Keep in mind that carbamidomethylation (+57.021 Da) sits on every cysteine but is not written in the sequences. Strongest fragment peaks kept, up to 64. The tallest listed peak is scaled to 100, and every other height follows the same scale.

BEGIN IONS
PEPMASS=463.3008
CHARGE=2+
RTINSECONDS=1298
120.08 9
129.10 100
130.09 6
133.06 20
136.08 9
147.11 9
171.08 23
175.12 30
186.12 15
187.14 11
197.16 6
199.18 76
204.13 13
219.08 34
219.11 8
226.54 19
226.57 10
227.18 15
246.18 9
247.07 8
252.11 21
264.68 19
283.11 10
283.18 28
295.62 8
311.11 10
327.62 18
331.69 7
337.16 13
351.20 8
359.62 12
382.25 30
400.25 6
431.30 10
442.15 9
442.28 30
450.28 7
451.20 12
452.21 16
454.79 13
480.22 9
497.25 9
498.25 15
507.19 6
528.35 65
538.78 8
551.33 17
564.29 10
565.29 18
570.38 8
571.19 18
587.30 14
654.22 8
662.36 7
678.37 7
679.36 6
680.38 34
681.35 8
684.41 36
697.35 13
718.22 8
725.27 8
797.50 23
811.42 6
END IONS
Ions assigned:
175.12	y1 +R
442.28	y4 +PAV
570.38	y5 +K
684.41	y6 +N
797.50	y7 +L
454.79	prec-NH3 2+
Putative IDs: {"KLNKPAVR": "90%"}
Elemental formula: C41H76N14O10
Intensity explained: 13%
Bond coverage: 5 of 7
Organism: Fervidobacterium pennivorans

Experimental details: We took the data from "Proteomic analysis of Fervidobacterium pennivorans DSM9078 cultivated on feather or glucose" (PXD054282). Taxon: Fervidobacterium pennivorans DSM 9078. Sample details: strain: DSM 9078; genome: CP003260. The proteins were cleaved with trypsin. Instrument used: Orbitrap Exploris 480.